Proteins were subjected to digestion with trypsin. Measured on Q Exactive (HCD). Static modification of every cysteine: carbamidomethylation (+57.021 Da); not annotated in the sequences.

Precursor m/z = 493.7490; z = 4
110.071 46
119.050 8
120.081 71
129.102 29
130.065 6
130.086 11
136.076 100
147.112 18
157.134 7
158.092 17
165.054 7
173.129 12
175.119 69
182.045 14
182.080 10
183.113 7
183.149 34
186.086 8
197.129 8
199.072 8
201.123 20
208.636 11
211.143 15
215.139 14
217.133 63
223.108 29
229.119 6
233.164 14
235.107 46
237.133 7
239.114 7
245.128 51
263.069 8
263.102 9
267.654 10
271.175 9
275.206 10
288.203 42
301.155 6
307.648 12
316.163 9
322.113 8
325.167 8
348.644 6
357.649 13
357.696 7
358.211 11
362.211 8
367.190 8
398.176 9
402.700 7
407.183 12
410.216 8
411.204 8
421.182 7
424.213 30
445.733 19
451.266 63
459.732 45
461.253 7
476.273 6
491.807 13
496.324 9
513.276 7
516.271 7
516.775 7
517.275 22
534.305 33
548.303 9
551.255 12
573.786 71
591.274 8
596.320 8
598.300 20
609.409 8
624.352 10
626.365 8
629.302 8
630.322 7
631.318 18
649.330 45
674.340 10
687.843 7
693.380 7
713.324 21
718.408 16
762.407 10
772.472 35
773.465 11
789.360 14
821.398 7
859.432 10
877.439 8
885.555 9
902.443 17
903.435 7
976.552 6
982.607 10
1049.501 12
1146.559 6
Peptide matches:
  PFITHHNALDIDM(ox)YLR, 50%
  PFITHHNALDLDM(ox)YLR, 50%
I/L variants: identical fragment masses.
Ion assignments under the best match: 110.07: imm(H); 120.08: imm(F); 136.08: imm(Y); 158.09: y1-NH3; 175.12: y1; 186.09: internal NA; 197.13: internal IT-H2O; 201.12: internal LD-CO; 215.14: internal IT; 217.13: a2; 229.12: internal LD; 239.11: internal TH; 245.13: b2; 263.07: internal DM(ox); 271.18: y2-NH3; 288.20: y2; 358.21: b3; 367.19: b6^2+; 424.21: b7^2+; 451.27: y3; 459.73: b8^2+; 516.27: b9^2+; 516.78: b9^2+ isotope; 534.31: y4-CH4SO; 573.79: b10^2+; 596.32: b5; 598.30: y4; 630.32: b11^2+; 649.33: y5-CH4SO; 687.84: b12^2+; 713.32: y5; 762.41: y6-CH4SO; 877.44: y7-CH4SO; 1146.56: b10